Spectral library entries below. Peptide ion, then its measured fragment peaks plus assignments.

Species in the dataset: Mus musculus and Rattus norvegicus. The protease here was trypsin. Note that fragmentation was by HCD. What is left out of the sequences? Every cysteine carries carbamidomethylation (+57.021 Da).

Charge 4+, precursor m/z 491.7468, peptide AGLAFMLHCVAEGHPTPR
470.2716 = 100 <y4>
110.0713 = 80 <Imm-H>
120.0807 = 67 <Imm-F>
630.7979 = 42 <y11++>
302.3774 = 31
173.1282 = 26
562.2685 = 25 <y10++>
823.4437 = 23
175.1184 = 23 <y1>
129.1022 = 23
242.1501 = 23 <b3>
420.8681 = 23 <y11+++>
510.2472 = 21 <LHCV internal>
359.2404 = 20
143.1177 = 20 <GL-CO internal>
136.0756 = 19
191.1178 = 18 <AF-CO internal>
185.0918 = 18
574.9443 = 18 <y15+++>
551.2680 = 17 <y14+++>
147.1126 = 17
623.3315 = 17
452.2562 = 17 <y4-H2O>
219.1129 = 16 <AF internal>
129.0655 = 16 <b2>
131.0813 = 16
616.3775 = 15
864.4260 = 15 <y8>
452.9155 = 15
102.0554 = 15 <Imm-E>
560.2800 = 14
664.3491 = 14 <y6>
171.1126 = 14 <GL internal>
101.0714 = 12 <a2>
451.7303 = 12
272.1710 = 12 <y2>
687.3400 = 12 <y12++>
235.6396 = 11 <y4++>
197.1283 = 11
1123.5273 = 11 <y10>
426.2465 = 11
391.2466 = 10
472.3236 = 10
130.0859 = 10
104.0533 = 10 <Imm-M>
753.3607 = 10 <y13++ M+1>
157.1329 = 10 <LA-CO internal>
159.0759 = 10
731.3861 = 10
201.1229 = 9
185.1283 = 9 <LA internal>
482.2553 = 9 <y9++>
373.2212 = 9 <y3>
228.0977 = 9
251.1493 = 9 <LH internal>
298.0964 = 9 <HC internal>
251.1217 = 9 <FM-CO internal>
752.8617 = 9 <y13++>
458.8971 = 9 <y12+++ M+1>
502.2425 = 8 <y13+++>
350.1526 = 8 <AFM internal>
203.1181 = 8 <y5+++>
244.0947 = 8
481.5877 = 8
284.1718 = 8
826.8962 = 7 <y14++ M+1>
279.1161 = 7 <FM internal>
313.1900 = 7 <b4>
195.0885 = 7 <GH internal>
357.1794 = 7 <VAEG internal>
630.3420 = 7
502.9050 = 7
613.2930 = 7
261.1598 = 6
167.0930 = 6 <GH-CO internal>
1116.4917 = 6
481.9146 = 6
963.4969 = 6 <y9>
233.1640 = 6
1124.5128 = 6 <y10 M+1>
826.3988 = 6 <y14++>
1045.4764 = 6
213.1588 = 6
458.5622 = 6 <y12+++>
199.1798 = 6
722.4019 = 6
341.1802 = 6
607.3339 = 6 <y5>
485.2483 = 6
201.0866 = 6 <AE internal>
835.4731 = 6
655.2797 = 5
695.3353 = 5
215.1391 = 5
511.2569 = 5 <LHCV internal M+1>
673.3582 = 5
339.1638 = 5
781.5016 = 5
187.1445 = 5
453.5841 = 5
Confidence: very high

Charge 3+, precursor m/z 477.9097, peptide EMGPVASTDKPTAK
129.1021 = 100 <y1-H2O>
159.0910 = 88
167.0810 = 70
147.1124 = 55 <y1>
260.1965 = 51
155.0810 = 47
219.1125 = 45
459.7467 = 45 <y9++>
589.3276 = 43
518.2921 = 43
127.0864 = 40
110.0713 = 37
130.0650 = 37
586.3277 = 34 <y12++>
185.0916 = 34
130.0858 = 34 <y1-NH3>
918.4850 = 29 <y9>
416.2512 = 28 <y4>
169.1332 = 28
847.4490 = 25 <y8>
233.0948 = 23 <a2>
542.2907 = 22
509.2804 = 22 <y10++>
175.1188 = 22
525.2668 = 21
120.0806 = 21
372.2090 = 20 <y11+++>
226.1545 = 20
243.0792 = 20 <b2-H2O>
424.2285 = 19 <y8++>
136.0759 = 18
332.2313 = 18
201.1235 = 17 <y2-NH3>
431.2635 = 17
102.0553 = 17 <a1>
703.3747 = 16
186.1241 = 15
544.3455 = 15 <y5>
101.0714 = 14
412.1826 = 14
169.0972 = 13
191.1178 = 13
414.2377 = 13
342.1806 = 12
254.1501 = 12 <GPV internal>
728.3714 = 12
215.1394 = 12
707.3229 = 11
197.1286 = 11
1017.5701 = 11 <y10>
242.1864 = 11
258.1455 = 10 <VAS internal>
659.3705 = 10 <y6>
686.3494 = 10
468.2266 = 10
171.1127 = 9
211.8148 = 9
557.8047 = 9 <y11++>
215.0859 = 9
760.4207 = 9 <y7>
302.3905 = 9
325.1879 = 9 <GPVA internal>
332.1926 = 8
226.1190 = 8
200.1389 = 8 <y2-H2O>
104.0531 = 8 <Imm-M>
380.7148 = 8 <y7++>
218.1511 = 8 <y2>
240.1345 = 8 <VAS-H2O internal>
872.4289 = 8
889.4516 = 8
211.8381 = 8
129.1123 = 7
105.0663 = 7
698.3578 = 7
301.1522 = 7
143.1182 = 7
195.0767 = 7
141.1021 = 7
304.1617 = 7
129.0659 = 7
425.2084 = 7
558.3172 = 7
471.9109 = 7 <prec-H2O+++>
666.3235 = 6
842.4291 = 6
660.3629 = 6 <y6 M+1>
900.4728 = 6 <y9-H2O>
268.1662 = 6 <PVA internal>
187.0869 = 6
500.2827 = 6 <y10-H2O++>
132.0801 = 6
465.9116 = 6
229.1191 = 6
159.0769 = 6
843.4456 = 6
297.1558 = 5
550.2968 = 5
130.0767 = 5
249.0970 = 5
Confidence: very high

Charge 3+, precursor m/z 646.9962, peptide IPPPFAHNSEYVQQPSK
864.9178 = 100 <y15++>
331.1969 = 65 <y3>
183.1489 = 48 <a2>
129.1019 = 42 <y1-H2O>
120.0807 = 37 <Imm-F>
816.3921 = 37 <y14++>
232.1401 = 34
136.0755 = 29 <Imm-Y>
211.1439 = 29 <b2>
126.0548 = 22
659.3519 = 22
110.0714 = 21 <Imm-H>
147.1125 = 21 <y1>
609.2998 = 20 <y16+++>
849.4402 = 19 <y7>
612.3480 = 18
302.3713 = 16
175.1188 = 16
686.3827 = 15 <y6>
587.3118 = 15 <y5>
102.0553 = 15 <Imm-E>
744.3854 = 15
856.4016 = 14 <y15-NH3++>
1398.6379 = 14
531.2538 = 14
101.0711 = 13 <Imm-Q>
442.2305 = 13 <y4-NH3>
743.3832 = 12
169.1335 = 12
104.0529 = 12
576.9476 = 12 <y15+++>
1065.5081 = 12 <y9>
444.2171 = 12
489.2229 = 11
201.0851 = 11
456.2506 = 11
641.3035 = 10 <prec-NH3+++>
596.3318 = 10
854.3915 = 10
660.3462 = 10
832.3902 = 10
1142.5151 = 9
187.1060 = 9
234.1428 = 9 <y2>
1270.5688 = 9
226.1535 = 9
197.1268 = 9
185.1632 = 9
532.2471 = 9
157.1324 = 9
831.3892 = 9
173.0906 = 8
923.4315 = 8
201.1213 = 8
808.3741 = 8 <y14-NH3++ M+1>
571.2691 = 8
130.0853 = 8 <y1-NH3>
978.4704 = 8 <y8>
961.4343 = 8
235.1428 = 8
880.3857 = 8
459.2504 = 8 <y4>
748.3452 = 8
913.4343 = 7 <y16++>
195.1111 = 7 <PP internal>
226.1167 = 7 <QP internal>
233.1402 = 7
664.3128 = 7 <PPFAHN internal>
1043.4453 = 7
550.2750 = 7 <PPFAH internal>
313.1848 = 7 <y3-H2O>
381.1860 = 7
755.3757 = 6
658.8122 = 6 <y11++>
1179.5476 = 6 <y10>
962.4565 = 6
376.1775 = 6
513.2811 = 6
640.9723 = 6
155.0804 = 6
645.3234 = 6
603.6232 = 6
199.1793 = 6
570.2888 = 6 <y5-NH3>
635.7903 = 6
947.4399 = 6
1049.4707 = 6 <y9-NH3 M+1>
173.1269 = 6
1048.4653 = 6 <y9-NH3>
185.0905 = 5 <PS internal>
510.2665 = 5 <PPPFA internal>
807.8834 = 5 <y14-NH3++>
742.3357 = 5
558.2943 = 5
324.1661 = 5
845.3870 = 5
272.1710 = 5
565.2664 = 5
497.2759 = 5
217.0797 = 5 <SE internal>
Confidence: very high

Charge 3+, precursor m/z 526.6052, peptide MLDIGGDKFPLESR
601.3273 = 100 <y5>
217.1365 = 96 <a2>
129.1021 = 57
104.0529 = 48 <Imm-M>
120.0807 = 45 <Imm-F>
201.1227 = 45 <LD-CO internal>
748.3947 = 35 <y6>
215.1385 = 33
172.1151 = 32
262.1500 = 31 <y2>
551.3300 = 30
650.3970 = 29
667.3359 = 28 <y12++>
136.0755 = 27
175.1187 = 25 <y1>
553.2833 = 24 <y10++>
721.4346 = 23
243.1328 = 23
110.0714 = 22
245.1308 = 22 <b2>
992.5504 = 21
360.1579 = 20 <b3>
609.8268 = 19 <y11++>
244.1650 = 18
1105.5891 = 17
147.1127 = 16
308.1715 = 15
229.1175 = 15 <LD internal>
723.8835 = 15 <y13++>
205.1000 = 14
233.0948 = 14
381.2229 = 12
143.1176 = 12 <IG-CO internal>
478.2765 = 11
286.1392 = 11 <DIG internal>
876.4908 = 11 <y7>
505.2398 = 10
183.1486 = 10 <PL-CO internal>
173.1280 = 10
302.3910 = 10
504.2785 = 10 <y4>
226.1187 = 10
1106.5750 = 9
244.1304 = 9 <y4-NH3++>
343.1607 = 9 <DIGG internal>
283.1394 = 8
157.0960 = 8
159.0912 = 8
760.3542 = 8
255.1457 = 8
102.0549 = 8 <Imm-E>
480.2936 = 8
820.5017 = 8
391.1930 = 8 <y3>
197.1279 = 7
171.1119 = 7 <IG internal>
487.2266 = 7
101.0711 = 7
407.2405 = 7
212.3765 = 7
417.1831 = 6
457.2057 = 6
510.2613 = 6
508.2983 = 6
169.1328 = 6
524.7739 = 6 <y9++>
344.1268 = 6
199.1795 = 5
301.1640 = 5 <y5++>
344.1815 = 5
935.5374 = 5
187.1078 = 5
363.2140 = 5
583.3136 = 5 <y5-H2O>
862.4814 = 5
733.3558 = 5
183.1127 = 5
509.2882 = 5
129.0922 = 5
130.0862 = 5
157.1329 = 5
263.1489 = 5 <y2 M+1>
445.2480 = 5
765.3923 = 5
158.0915 = 4 <y1-NH3>
185.1640 = 4
226.1543 = 4
213.0865 = 4
379.2436 = 4
600.3156 = 4
588.3064 = 4
211.1422 = 4 <PL internal>
228.1332 = 4 <IGG internal>
198.6058 = 4
722.4292 = 4
212.3554 = 4
458.1859 = 4
212.1393 = 4
272.1254 = 4
616.3779 = 4
Confidence: very high

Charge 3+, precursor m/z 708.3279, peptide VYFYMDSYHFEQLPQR
136.0755 = 100 <Imm-Y>
235.1436 = 56 <a2>
120.0808 = 34 <Imm-F>
666.3542 = 31
263.1385 = 29 <b2>
917.4850 = 23 <y7>
283.1433 = 23 <YF-CO internal>
448.6450 = 23
400.2299 = 22 <y3>
175.1189 = 21 <y1>
1015.4810 = 20
775.8537 = 18 <y12++>
829.4177 = 18
1054.5374 = 16 <y8>
857.3848 = 16 <y13++>
930.9238 = 16 <y14++>
900.4547 = 16 <y7-NH3>
770.4144 = 15 <y6>
496.2495 = 14
527.7762 = 13 <y8++>
110.0714 = 13 <Imm-H>
311.1370 = 13 <YF internal>
129.1022 = 12
147.1123 = 9
448.1474 = 9
302.3855 = 8
641.3695 = 8 <y5>
609.3206 = 8
626.7919 = 7
652.8192 = 7 <y10++>
426.6303 = 7
513.3120 = 6 <y4>
447.6451 = 6
710.3342 = 6 <y11++>
1114.5430 = 6
1217.5991 = 5 <y9>
199.1796 = 5
101.0708 = 5 <Imm-Q>
505.1890 = 5
440.1369 = 5
924.4846 = 5
439.6353 = 5
227.1752 = 5
130.0859 = 4
668.3531 = 4
159.0914 = 4
343.2337 = 4
1155.5405 = 4
143.1174 = 4
961.5004 = 4
157.1328 = 4
211.2827 = 4
171.1124 = 4
288.2016 = 4
1009.3677 = 4
410.2081 = 4 <b3>
426.1385 = 4
1304.6320 = 4 <y10>
1419.6650 = 4 <y11>
410.1382 = 4 <YMD internal>
610.3329 = 4
404.0707 = 4
201.1229 = 3
185.1642 = 3
649.3301 = 3
434.6474 = 3
944.3548 = 3
185.0912 = 3
158.0912 = 3 <y1-NH3>
406.0663 = 3
1012.4516 = 3 <y15++>
321.1551 = 3
1228.6400 = 3
1227.6375 = 3
710.8258 = 3 <y11++ M+1>
267.1149 = 3
213.0860 = 3
104.0530 = 3 <Imm-M>
847.4462 = 3
228.1336 = 3
856.4074 = 3
338.1807 = 3
439.1403 = 3
612.7271 = 3
200.1386 = 3
439.2274 = 3
691.3358 = 3
244.0941 = 3
277.1541 = 3
1054.2937 = 3
185.1281 = 3
215.1392 = 3
997.4727 = 3
1041.5205 = 3
226.1190 = 2 <PQ internal>
183.1128 = 2
1550.7046 = 2 <y12>
798.4221 = 2
916.3634 = 2
211.2627 = 2
Confidence: very high

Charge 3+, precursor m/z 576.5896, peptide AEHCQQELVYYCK
633.2673 = 100 <y4>
307.1427 = 100 <y2>
905.4120 = 99
470.2048 = 80 <y3>
776.3698 = 75
647.3272 = 74
120.0807 = 74
732.3356 = 68 <y5>
883.3312 = 59 <b7>
136.0755 = 57 <Imm-Y>
110.0713 = 54 <Imm-H>
221.1281 = 51
262.1504 = 39
129.1021 = 37 <y1-H2O>
537.2766 = 33
176.1064 = 32
102.0552 = 31 <Imm-E>
175.1184 = 31
459.2639 = 31
624.3341 = 29
230.0770 = 29
249.1226 = 29
1074.5470 = 28
845.4194 = 28 <y6>
754.2875 = 28 <b6>
626.2327 = 27 <b5>
147.1127 = 27 <y1>
231.1114 = 26
1073.5367 = 24
536.7775 = 23
1006.4566 = 22
322.1332 = 21
360.1977 = 21
996.4150 = 20 <b8>
133.0426 = 19 <Imm-C(cam)>
258.1057 = 18
442.1701 = 18 <b7++>
887.3978 = 17
360.1482 = 17
101.0712 = 16 <Imm-Q>
324.0999 = 15
377.6481 = 15 <b6++>
487.1630 = 15 <YYC internal>
723.4030 = 15
866.3002 = 14 <b7-NH3>
202.0814 = 14
338.1446 = 13 <b3>
590.3098 = 13
369.1387 = 13 <b6-NH3++>
693.3376 = 13
263.1383 = 12
313.6187 = 12 <b5++>
241.0804 = 12
353.1428 = 12
433.6554 = 12 <b7-NH3++>
130.0854 = 12 <y1-NH3>
355.0671 = 12
846.4113 = 12 <y6 M+1>
299.1367 = 12
498.1750 = 11 <b4>
650.3196 = 11
235.1428 = 11
185.1637 = 11
157.1324 = 10
515.2009 = 10
969.3939 = 10
289.1304 = 10 <y2-H2O>
225.0965 = 10
181.0961 = 10
1015.5778 = 10
299.6212 = 10
425.1432 = 10
290.1145 = 10 <y2-NH3>
559.2572 = 10
815.4174 = 10
535.2271 = 10
327.1309 = 10
173.0910 = 9 <a2>
643.2532 = 9
567.8193 = 9
212.2768 = 9
240.0960 = 9
976.4743 = 9
749.8719 = 9
780.3560 = 9
419.6596 = 9
810.4298 = 8
185.0541 = 8
298.0967 = 8
213.0846 = 8
543.7825 = 8
928.5468 = 8
974.4601 = 8 <y7>
343.1629 = 8
1072.5295 = 8
312.1273 = 7
553.2952 = 7
173.1275 = 7
129.0654 = 7
185.0911 = 7
Confidence: very high